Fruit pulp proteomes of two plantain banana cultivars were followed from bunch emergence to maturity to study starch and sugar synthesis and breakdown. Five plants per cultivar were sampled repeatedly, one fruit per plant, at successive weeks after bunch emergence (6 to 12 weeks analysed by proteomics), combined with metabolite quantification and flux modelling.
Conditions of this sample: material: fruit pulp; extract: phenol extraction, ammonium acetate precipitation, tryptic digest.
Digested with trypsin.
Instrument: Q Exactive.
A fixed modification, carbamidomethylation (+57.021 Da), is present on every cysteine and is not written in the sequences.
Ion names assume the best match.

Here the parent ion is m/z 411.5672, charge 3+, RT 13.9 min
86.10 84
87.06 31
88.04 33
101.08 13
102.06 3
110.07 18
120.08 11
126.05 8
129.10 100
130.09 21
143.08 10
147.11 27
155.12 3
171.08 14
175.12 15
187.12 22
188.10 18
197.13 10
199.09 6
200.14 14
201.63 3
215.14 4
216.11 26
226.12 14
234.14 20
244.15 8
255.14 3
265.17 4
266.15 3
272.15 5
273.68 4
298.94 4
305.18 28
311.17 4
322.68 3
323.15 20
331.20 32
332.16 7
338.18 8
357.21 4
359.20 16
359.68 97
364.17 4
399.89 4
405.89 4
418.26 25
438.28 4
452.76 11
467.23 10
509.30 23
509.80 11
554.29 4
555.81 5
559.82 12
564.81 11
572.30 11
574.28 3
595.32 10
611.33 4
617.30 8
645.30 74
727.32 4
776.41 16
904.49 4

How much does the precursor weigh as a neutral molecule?
From (m/z − 1.00728) × 3 we get 1231.680 Da.

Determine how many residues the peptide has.
It has 11 residues.

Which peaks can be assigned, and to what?
147.11: y1, 234.14: y2, 305.18: y3, 418.26: y4, 273.68: y5++, 331.20: y6++, 776.41: y7, 452.76: y8++, 509.30: y9++, 559.82: y10++, 572.30: b5, 130.09: y1-NH3, 265.17: y5-NH3++, 322.68: y6-NH3++, 311.17: b3-H2O, 554.29: b5-H2O, 87.06: a1, 188.10: a2, 405.89: prec-NH3+++, 357.21: internal IKD, 86.10: imm(L/I), 88.04: imm(D)

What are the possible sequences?
NTIKDDKIASK, very high, 99%

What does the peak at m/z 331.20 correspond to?
Ion y6++ is the peak at m/z 331.20: the last 6 residues (DKIASK), charge 2+.

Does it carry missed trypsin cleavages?
Missed sites: 2, after K4 and K7.

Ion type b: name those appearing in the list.
b5.

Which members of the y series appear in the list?
y1, y2, y3, y4, y5, y6, y7, y8, y9 and y10.